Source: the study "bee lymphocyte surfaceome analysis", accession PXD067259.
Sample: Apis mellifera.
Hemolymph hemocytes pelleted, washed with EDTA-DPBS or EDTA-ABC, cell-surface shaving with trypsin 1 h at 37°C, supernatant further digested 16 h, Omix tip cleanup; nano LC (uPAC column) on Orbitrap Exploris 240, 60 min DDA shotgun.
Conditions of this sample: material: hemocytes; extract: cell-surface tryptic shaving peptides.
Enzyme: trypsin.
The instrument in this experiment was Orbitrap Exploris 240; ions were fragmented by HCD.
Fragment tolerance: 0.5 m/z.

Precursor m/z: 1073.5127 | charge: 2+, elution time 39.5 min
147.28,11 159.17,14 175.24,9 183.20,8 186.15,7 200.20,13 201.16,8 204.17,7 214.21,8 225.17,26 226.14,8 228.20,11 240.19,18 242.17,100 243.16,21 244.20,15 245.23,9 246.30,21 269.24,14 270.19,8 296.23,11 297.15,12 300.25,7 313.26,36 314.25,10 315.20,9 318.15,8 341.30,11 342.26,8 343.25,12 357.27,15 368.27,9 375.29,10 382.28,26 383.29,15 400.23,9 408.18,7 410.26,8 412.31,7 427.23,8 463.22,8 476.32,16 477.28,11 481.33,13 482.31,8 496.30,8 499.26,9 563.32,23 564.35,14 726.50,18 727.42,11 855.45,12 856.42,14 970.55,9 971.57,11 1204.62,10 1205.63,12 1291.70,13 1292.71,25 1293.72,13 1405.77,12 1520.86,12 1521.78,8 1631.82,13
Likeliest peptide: LQASVQDLSSFDEYSTEVK
Conf.: 99%
PTMs: none
Formula: C93H144N22O36
Calculated mass: 2145.0114 Da
Precursor mass error: -0.2 ppm
Intensity explained: 46%
Cleavages seen: 12 of 18
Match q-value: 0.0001
Source protein: V-type proton ATPase subunit H isoform X1 (409055, A0A7M7GF80)
Location: 364-382
Species: Apis mellifera
Measured neutral mass: 2145.011 Da
Stretches of unproven order: L1-Q2, Q6-S9, S10-F11, D12-E13
Fragment annotation:
147.28  y(1)
214.21  a(2)
225.17  b(2)-17
228.20  y(2)-18
242.17  b(2)
246.30  y(2)
296.23  b(3)-17
313.26  b(3)
357.27  y(3)-18
375.29  y(3)
382.28  b(4)-18
400.23  b(4)
476.32  y(4)
481.33  b(5)-18
499.26  b(5)
563.32  y(5)
726.50  y(6)
855.45  y(7) or b(8)
970.55  y(8)
1204.62  y(10)
1291.70  b(12) or y(11)